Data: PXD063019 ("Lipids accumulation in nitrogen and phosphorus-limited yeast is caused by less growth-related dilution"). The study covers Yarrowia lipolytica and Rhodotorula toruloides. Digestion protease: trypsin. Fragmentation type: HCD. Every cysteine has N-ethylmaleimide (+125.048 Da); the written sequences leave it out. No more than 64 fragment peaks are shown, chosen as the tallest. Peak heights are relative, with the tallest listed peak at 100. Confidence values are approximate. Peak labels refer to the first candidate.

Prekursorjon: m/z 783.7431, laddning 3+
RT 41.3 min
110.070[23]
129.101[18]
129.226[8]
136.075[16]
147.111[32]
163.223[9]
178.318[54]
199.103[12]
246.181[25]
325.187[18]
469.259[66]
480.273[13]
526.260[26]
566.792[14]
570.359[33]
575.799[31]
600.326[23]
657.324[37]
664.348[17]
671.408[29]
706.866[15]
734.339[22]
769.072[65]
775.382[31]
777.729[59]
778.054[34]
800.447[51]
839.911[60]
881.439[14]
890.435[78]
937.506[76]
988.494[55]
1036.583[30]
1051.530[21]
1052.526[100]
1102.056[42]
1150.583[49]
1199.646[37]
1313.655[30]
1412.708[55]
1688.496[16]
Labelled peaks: 147.111: y1; 246.181: y2; 570.359: y5; 671.408: y6; 800.447: y7; 937.506: y8; 469.259: y8²⁺; 1036.583: y9; 1199.646: y10; 600.326: y10²⁺; 664.348: b6; 1051.530: b10; 526.260: b10²⁺; 1150.583: b11; 575.799: b11²⁺; 1313.655: b12; 657.324: b12²⁺; 1412.708: b13; 706.866: b13²⁺; 775.382: b14²⁺; 839.911: b15²⁺; 890.435: b16²⁺; 988.494: b18²⁺; 1052.526: b19²⁺; 1102.056: b20²⁺; 129.101: y1-H2O; 566.792: b11-H2O²⁺; 881.439: b16-H2O²⁺; 777.729: parent-H2O³⁺; 778.054: parent-NH3³⁺; 325.187: int. PVQ; 110.070: imm. H; 136.075: imm. Y
Proposed peptide: TPPRPDTQTGVYVHETPVQVK
Match confidence: confident
Not ruled out: none
Elemental formula: C104H165N29O33
Error: -2.1 ppm
Matched intensity: 86%
Bonds covered: 11 of 20
Neutral mass: 2348.207 Da
Stretches of unproven order: T1-D6, T7-G10, P17-V18